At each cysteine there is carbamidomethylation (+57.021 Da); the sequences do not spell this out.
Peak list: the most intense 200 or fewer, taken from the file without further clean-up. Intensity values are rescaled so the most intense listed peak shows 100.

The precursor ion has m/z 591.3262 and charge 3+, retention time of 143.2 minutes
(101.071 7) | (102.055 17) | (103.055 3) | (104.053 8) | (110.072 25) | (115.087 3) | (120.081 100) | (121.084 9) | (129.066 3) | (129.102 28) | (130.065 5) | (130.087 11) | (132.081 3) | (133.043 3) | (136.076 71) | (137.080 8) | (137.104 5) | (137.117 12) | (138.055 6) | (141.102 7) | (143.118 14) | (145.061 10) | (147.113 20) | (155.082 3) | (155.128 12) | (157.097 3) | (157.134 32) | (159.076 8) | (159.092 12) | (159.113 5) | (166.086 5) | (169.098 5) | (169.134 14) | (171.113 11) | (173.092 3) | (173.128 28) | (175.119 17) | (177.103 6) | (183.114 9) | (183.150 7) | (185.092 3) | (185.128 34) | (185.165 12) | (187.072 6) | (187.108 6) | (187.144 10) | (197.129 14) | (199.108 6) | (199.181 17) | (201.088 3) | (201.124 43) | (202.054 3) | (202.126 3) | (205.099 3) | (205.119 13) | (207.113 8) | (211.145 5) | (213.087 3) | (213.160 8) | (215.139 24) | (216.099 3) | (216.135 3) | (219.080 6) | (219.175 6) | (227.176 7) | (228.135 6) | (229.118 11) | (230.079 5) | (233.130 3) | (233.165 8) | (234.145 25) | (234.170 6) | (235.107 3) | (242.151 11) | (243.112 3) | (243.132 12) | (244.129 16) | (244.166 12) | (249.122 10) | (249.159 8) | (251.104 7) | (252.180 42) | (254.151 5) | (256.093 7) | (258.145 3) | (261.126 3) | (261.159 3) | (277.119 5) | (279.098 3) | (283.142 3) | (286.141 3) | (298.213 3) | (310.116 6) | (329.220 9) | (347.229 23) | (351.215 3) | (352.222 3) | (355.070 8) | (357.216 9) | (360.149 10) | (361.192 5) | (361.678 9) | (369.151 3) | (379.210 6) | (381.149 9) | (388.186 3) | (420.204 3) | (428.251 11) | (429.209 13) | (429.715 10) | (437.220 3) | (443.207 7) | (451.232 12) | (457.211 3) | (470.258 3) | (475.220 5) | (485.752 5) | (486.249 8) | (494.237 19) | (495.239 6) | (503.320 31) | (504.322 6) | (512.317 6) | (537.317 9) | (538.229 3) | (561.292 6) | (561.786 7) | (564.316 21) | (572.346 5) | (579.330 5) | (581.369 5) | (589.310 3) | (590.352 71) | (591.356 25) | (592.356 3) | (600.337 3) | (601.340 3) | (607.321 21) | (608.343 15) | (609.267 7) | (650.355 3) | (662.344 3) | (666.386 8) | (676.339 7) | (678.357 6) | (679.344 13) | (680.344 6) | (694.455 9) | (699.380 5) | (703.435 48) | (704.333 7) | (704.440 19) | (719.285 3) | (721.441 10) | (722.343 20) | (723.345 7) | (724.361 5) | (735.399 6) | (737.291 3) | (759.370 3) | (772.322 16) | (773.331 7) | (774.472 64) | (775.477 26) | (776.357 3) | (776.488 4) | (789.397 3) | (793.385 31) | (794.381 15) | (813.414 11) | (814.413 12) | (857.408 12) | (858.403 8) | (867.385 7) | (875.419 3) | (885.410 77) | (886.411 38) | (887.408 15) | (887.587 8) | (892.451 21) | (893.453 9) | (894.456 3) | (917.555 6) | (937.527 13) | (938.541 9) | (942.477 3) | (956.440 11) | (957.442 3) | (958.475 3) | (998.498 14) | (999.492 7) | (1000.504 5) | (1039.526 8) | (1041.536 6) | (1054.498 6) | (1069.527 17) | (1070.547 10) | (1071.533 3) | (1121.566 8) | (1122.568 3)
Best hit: LAGHDIN(deam)YLALSGVLSK
Confidence: high
Monoisotopic mass: 1770.9516 Da; Backbone bonds with an ion: 13 of 16; Protein: Alpha-methylacyl-CoA racemase (AMACR, Q9UHK6); Position in protein: 119-135; Organism: Homo sapiens; Observed mass: 1770.957 Da; Residues the ladder does not order: L1-A2, L11-S12, G13-V14
Fragment annotation:
| m/z | ion |
|---|---|
| 110.072 | Imm-H |
| 129.102 | y1-H2O |
| 130.087 | y1-NH3 |
| 136.076 | Imm-Y |
| 137.080 | Imm-Y 13C |
| 147.113 | y1 |
| 157.134 | a2 |
| 185.128 | b2 |
| 215.139 | y4-NH3(2+) |
| 216.135 | y2-H2O |
| 234.145 | y2 |
| 242.151 | b3 |
| 244.129 | int SGV |
| 258.145 | int LSG |
| 298.213 | int LAL |
| 310.116 | int GHD |
| 329.220 | y3-H2O |
| 347.229 | y3 |
| 351.215 | a4 |
| 357.216 | int LSGV |
| 361.678 | b7(2+) |
| 379.210 | b4 |
| 381.149 | int AGHD |
| 443.207 | b8(2+) |
| 494.237 | b5 |
| 495.239 | b5 13C |
| 503.320 | y5 |
| 504.322 | y5 13C |
| 572.346 | y6-H2O |
| 589.310 | b6-H2O |
| 607.321 | b6 |
| 703.435 | y7 |
| 704.333 | b7-H2O |
| 704.440 | y7 13C |
| 722.343 | b7 |
| 723.345 | b7 13C |
| 774.472 | y8 |
| 775.477 | y8 13C |
| 885.410 | b8 |
| 886.411 | b8 13C |
| 887.408 | b8 13C2 |
| 998.498 | b9 |
| 1041.536 | a10 |
| 1069.527 | b10 |

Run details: organism=Homo sapiens. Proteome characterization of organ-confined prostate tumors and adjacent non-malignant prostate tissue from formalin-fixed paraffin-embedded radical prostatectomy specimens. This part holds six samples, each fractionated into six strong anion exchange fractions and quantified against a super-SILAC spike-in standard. Peptides were generated by digestion with trypsin. Precursor fragmentation: HCD.